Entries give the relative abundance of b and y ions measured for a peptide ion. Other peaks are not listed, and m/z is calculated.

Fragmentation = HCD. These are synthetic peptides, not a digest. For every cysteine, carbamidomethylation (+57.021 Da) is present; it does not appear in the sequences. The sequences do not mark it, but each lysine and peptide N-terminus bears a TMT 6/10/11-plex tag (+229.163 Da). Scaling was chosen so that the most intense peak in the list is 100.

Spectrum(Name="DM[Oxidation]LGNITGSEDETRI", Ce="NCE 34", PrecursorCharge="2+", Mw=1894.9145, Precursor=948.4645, peaks=[(288.203,9,"y2"),(345.197,100,"b1"),(389.251,91,"y3"),(492.233,19,"b2"),(518.293,85,"y4"),(605.317,11,"b3"),(633.320,27,"y5"),(662.338,5,"b4"),(762.363,7,"y6"),(776.381,19,"b5"),(849.395,8,"y7"),(882.917,12,"b14^2+"),(889.465,13,"b6"),(906.416,30,"y8"),(1007.464,28,"y9"),(1047.534,3,"b8"),(1120.548,12,"y10"),(1134.566,2,"b9"),(1234.591,7,"y11"),(1263.609,2,"b10"),(1291.612,29,"y12"),(1378.636,6,"b11"),(1404.697,13,"y13"),(1507.678,4,"b12"),(1551.732,3,"y14")])

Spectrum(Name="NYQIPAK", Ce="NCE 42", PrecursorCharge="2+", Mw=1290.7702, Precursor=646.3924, peaks=[(344.213,41,"b1"),(376.276,42,"y1"),(447.313,10,"y2"),(507.276,32,"b2"),(544.366,100,"y3"),(635.335,92,"b3"),(657.450,11,"y4"),(748.419,18,"b4"),(785.508,2,"y5"),(948.572,2,"y6")])

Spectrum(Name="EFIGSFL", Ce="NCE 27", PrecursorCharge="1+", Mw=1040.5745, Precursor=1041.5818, peaks=[(279.170,3,"y2"),(359.213,69,"b1"),(506.281,94,"b2"),(536.308,2,"y5"),(619.365,100,"b3"),(676.387,36,"b4"),(683.376,3,"y6"),(763.419,47,"b5"),(910.487,21,"b6")])

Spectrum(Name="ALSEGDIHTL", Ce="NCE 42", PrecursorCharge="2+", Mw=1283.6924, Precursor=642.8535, peaks=[(132.102,1,"y1"),(233.150,3,"y2"),(301.207,16,"b1"),(370.208,5,"y3"),(414.291,14,"b2"),(501.323,8,"b3"),(526.782,1,"b8^2+"),(577.306,1,"b9^2+"),(630.366,7,"b4"),(687.387,5,"b5"),(802.414,100,"b6"),(915.498,11,"b7")])

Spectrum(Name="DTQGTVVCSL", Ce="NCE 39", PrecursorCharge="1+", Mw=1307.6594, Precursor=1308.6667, peaks=[(345.197,72,"b1"),(446.245,41,"b2"),(574.303,43,"b3"),(631.325,59,"b4"),(732.373,100,"b5"),(831.441,38,"b6"),(930.509,15,"b7")])

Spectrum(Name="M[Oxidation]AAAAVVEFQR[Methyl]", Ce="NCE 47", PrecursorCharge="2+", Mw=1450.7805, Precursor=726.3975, peaks=[(189.135,100,"y1"),(317.193,8,"y2"),(377.206,12,"b1"),(396.224,3,"y6^2+"),(448.243,10,"b2"),(464.262,32,"y3"),(467.261,5,"y8^2+"),(519.280,9,"b3"),(590.317,14,"b4"),(593.304,6,"y4"),(661.354,22,"b5"),(692.373,5,"y5"),(760.422,9,"b6"),(791.441,4,"y6"),(859.491,2,"b7"),(862.478,6,"y7"),(933.515,6,"y8"),(1004.552,7,"y9"),(1075.589,13,"y10")])